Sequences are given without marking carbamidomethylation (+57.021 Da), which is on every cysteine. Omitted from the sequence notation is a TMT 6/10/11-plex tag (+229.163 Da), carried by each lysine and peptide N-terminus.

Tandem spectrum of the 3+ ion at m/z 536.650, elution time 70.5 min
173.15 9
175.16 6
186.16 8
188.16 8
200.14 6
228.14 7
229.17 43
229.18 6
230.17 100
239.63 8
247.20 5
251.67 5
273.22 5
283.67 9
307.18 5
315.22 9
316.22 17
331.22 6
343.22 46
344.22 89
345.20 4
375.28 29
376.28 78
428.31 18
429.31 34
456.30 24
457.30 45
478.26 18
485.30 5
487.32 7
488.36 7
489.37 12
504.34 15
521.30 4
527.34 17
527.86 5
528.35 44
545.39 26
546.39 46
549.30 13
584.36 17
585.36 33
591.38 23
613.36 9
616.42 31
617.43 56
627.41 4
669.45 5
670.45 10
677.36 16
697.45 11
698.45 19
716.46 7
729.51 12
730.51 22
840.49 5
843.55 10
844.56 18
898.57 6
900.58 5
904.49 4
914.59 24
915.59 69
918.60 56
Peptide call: TM(+15.99)AQLNLSQK
How sure: 0.99
Matched intensity: 30%; Bond coverage: 8 of 9; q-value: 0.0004; Source protein: dITP/XTP pyrophosphatase (Dhaf_4388, B8FVJ1); Position in protein: 172-181; Residues whose order the peaks leave open: L5-N6
Interpreted peaks:
173.15 9 none
175.16 6 none
186.16 8 none
188.16 8 none
200.14 6 none
228.14 7 none
229.17 43 none
229.18 6 none
230.17 100 whole tag
239.63 8 none
247.20 5 none
251.67 5 none
273.22 5 none
283.67 9 none
307.18 5 none
315.22 9 none
316.22 17 none
331.22 6 b1
343.22 46 none
344.22 89 y4-NH3++
345.20 4 none
375.28 29 none
376.28 78 y1
428.31 18 none
429.31 34 none
456.30 24 none
457.30 45 none
478.26 18 b2
485.30 5 b3-CH4SO
487.32 7 y2-NH3
488.36 7 none
489.37 12 none
504.34 15 y2
521.30 4 a3
527.34 17 none
527.86 5 none
528.35 44 none
545.39 26 none
546.39 46 none
549.30 13 b3
584.36 17 none
585.36 33 none
591.38 23 y3
613.36 9 b4-CH4SO
616.42 31 none
617.43 56 none
627.41 4 none
669.45 5 none
670.45 10 none
677.36 16 b4
697.45 11 none
698.45 19 none
716.46 7 none
729.51 12 none
730.51 22 none
840.49 5 b6-CH4SO
843.55 10 none
844.56 18 none
898.57 6 none
900.58 5 none
904.49 4 b6
914.59 24 none
915.59 69 none
918.60 56 none

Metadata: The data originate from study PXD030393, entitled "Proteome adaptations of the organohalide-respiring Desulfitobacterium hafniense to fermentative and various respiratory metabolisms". The sample analysed here came from Desulfitobacterium hafniense DCB-2. The sample: strain: DCB-2; material: cells; extract: OFF-Gel peptide fraction; fraction: 12. Protease used: trypsin. Recorded with HCD fragmentation (instrument: Orbitrap Fusion Lumos).